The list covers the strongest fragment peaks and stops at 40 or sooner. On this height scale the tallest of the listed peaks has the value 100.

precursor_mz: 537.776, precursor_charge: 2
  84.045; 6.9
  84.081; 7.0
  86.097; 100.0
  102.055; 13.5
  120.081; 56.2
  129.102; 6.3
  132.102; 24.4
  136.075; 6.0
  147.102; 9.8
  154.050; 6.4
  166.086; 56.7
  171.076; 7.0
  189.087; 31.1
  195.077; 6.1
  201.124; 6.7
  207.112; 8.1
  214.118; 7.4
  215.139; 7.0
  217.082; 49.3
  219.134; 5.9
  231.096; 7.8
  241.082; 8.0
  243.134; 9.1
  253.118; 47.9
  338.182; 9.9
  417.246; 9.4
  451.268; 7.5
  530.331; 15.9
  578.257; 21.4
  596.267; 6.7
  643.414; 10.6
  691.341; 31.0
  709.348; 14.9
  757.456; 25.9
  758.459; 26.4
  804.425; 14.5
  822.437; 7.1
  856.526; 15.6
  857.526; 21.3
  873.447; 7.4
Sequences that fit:
#1 EEISHLISF (confidence 99%)
PTMs: none | Monoisotopic mass: 1073.5393 Da | Intensity explained: 58% | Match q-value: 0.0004 | From protein: Midasin (MDN1, Q9NU22) | Location: 2968-2976 | Species: Homo sapiens
Fragment annotation:
86.097,L/I immonium
166.086,y1
120.081,F immonium
253.118,y2
691.341,b6-H2O
578.257,b5-H2O
709.348,b6
804.425,b7-H2O
102.055,a1
338.182,int(ISH)
243.134,int(EI)
241.082,b2-H2O
231.096,a2
451.268,int(ISHL)
822.437,b7
215.139,int(EI-CO)
84.045,E-H2O immonium
596.267,b5
201.124,int(IS)
Probable second peptide in the scan: SEVNLLREL, 2+, precursor 536.80. Ions: y1 132.102, b2 217.082, y3 417.246, y4 530.331, y5 643.414, y6 757.456, y7 856.526

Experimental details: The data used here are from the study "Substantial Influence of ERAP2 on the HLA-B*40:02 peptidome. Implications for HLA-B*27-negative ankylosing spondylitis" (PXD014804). Sample species: Homo sapiens. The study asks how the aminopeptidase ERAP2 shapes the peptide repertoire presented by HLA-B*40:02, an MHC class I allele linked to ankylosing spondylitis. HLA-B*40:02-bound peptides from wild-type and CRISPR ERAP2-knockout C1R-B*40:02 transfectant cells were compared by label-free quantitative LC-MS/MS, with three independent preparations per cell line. Conditions of this sample: strain: HMy2.C1R transfected with HLA-B*40:02; material: B lymphoblastoid cells; extract: HLA class I-bound peptides (W6/32 immunoaffinity, acid elution). No protease digestion was performed before the peptides were measured. Instrument: Q Exactive; fragmentation: HCD.